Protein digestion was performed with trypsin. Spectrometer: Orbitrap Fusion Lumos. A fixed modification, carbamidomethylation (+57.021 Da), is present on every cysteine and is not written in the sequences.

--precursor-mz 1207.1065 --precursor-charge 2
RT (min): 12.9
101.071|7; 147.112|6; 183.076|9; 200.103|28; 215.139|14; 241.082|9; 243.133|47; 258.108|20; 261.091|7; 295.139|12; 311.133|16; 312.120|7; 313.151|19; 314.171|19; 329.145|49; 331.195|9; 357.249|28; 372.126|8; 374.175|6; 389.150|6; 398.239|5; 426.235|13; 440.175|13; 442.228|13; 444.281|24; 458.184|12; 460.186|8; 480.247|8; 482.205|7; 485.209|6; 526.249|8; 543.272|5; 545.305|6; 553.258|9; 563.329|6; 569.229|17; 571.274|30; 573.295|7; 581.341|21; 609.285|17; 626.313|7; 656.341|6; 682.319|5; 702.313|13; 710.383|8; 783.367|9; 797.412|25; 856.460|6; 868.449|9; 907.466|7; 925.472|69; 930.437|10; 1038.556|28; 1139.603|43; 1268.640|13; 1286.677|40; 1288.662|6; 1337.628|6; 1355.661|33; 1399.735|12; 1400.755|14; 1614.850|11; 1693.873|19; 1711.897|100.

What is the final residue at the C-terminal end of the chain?
K (lysine).

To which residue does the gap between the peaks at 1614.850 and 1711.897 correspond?
Observed 97.047, residue mass 97.053, matched to proline (P).

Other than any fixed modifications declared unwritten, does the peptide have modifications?
No, there is none to report.

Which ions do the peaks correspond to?
imm. Q: 101.071
y1: 147.112
int AQ: 200.103
a2: 215.139
b2: 243.133
int QE: 258.108
int EM: 261.091
int PSQ-18: 295.139
int EAQ-18: 311.133
int PSQ: 313.151
b3: 314.171
int EAQ: 329.145
y3: 357.249
int QEM: 389.150
int PSQL: 426.235
b4: 442.228
y4: 444.281
int EAQE: 458.184
int AQEM: 460.186
a5: 543.272
b5-18: 553.258
y5-18: 563.329
b5: 571.274
y5: 581.341
b6: 702.313
y6: 710.383
y7: 797.412
y16^2+: 856.460
y8: 868.449
y9-18: 907.466
y9: 925.472
y10: 1038.556
y11: 1139.603
y12: 1286.677
y15: 1614.850
y16-18: 1693.873
y16: 1711.897

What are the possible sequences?
LEAQEMPSQLFTLGASEHSPLK
Probability correct: 0.99
Could also be: -

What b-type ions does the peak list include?
b2, b3, b4, b5 and b6.

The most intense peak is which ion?
The peak at m/z 1711.897 comes from y16, that is, the last 16 residues (PSQLFTLGASEHSPLK), charge 1+.